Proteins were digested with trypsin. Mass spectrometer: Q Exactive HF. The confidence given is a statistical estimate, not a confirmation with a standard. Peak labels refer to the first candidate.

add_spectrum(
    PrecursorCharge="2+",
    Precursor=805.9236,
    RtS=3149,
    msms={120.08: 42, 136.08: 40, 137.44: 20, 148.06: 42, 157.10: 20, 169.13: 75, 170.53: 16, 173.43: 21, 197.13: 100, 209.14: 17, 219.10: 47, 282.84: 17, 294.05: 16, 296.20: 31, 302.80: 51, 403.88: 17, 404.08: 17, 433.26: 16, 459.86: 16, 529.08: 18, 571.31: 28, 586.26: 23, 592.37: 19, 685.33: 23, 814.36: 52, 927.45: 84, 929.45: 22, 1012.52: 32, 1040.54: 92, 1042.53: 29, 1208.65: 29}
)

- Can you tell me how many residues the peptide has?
  Residue count: 15.

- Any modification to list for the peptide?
  No, none.

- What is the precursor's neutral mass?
  Subtract 1.00728 from the m/z and multiply the result by 2: 1609.833 Da.

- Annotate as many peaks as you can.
  y1: 148.06
y2: 219.10
int(PVV): 296.20
y6: 571.31
b5: 586.26
b6: 685.33
b7: 814.36
b8: 927.45
b9: 1040.54

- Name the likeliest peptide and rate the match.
  EGRQDVEILPVVGAE
Reliability: high, 99%